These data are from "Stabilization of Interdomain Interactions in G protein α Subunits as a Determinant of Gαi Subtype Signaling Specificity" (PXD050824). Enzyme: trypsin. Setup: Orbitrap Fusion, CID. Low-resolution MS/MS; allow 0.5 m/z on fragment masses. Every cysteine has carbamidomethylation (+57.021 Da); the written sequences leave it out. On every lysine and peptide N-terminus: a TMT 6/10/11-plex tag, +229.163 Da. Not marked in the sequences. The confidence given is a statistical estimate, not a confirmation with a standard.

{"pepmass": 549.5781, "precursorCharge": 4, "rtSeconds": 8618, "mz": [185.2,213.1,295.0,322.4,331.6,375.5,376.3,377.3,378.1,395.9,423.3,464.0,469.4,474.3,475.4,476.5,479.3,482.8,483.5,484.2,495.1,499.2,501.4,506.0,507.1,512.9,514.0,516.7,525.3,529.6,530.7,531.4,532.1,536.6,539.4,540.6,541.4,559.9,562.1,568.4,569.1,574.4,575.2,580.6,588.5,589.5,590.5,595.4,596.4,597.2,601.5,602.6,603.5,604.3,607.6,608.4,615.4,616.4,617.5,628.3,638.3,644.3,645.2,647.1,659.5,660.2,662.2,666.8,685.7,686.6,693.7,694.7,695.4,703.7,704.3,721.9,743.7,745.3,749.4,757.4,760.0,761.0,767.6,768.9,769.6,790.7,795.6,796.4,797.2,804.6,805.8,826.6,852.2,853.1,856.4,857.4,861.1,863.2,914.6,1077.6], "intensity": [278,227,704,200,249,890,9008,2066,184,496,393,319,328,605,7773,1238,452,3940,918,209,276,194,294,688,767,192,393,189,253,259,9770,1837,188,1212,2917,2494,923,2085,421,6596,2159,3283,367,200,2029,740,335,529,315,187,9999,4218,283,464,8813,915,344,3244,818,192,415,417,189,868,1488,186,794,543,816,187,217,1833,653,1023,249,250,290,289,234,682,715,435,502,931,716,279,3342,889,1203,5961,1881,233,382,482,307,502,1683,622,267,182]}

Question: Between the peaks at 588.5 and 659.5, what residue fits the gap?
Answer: For a gap of 71.0, the match is alanine (A), with residue mass 71.0.

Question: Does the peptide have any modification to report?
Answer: No, none.

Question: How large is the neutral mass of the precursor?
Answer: 2194.283 Da, i.e. (m/z − 1.00728) × 4.

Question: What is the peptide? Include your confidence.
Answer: AVVYSNTIQSIMAIVK (almost certain, 99%)

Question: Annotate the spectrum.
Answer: 376.3 -> y1+; 475.4 -> y2+; 588.5 -> y3+; 659.5 -> y4+; 559.9 -> y8++; 616.4 -> y9++; 767.6 -> y12++; 749.4 -> b5+; 375.5 -> b5++; 539.4 -> b8++; 647.1 -> b10++; 703.7 -> b11++; 768.9 -> b12++; 804.6 -> b13++; 861.1 -> b14++; 694.7 -> b11-H2O++; 795.6 -> b13-H2O++; 377.3 -> y1+ isotope; 476.5 -> y2+ isotope; 589.5 -> y3+ isotope

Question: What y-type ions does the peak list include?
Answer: y1, y2, y3, y4, y8, y9 and y12.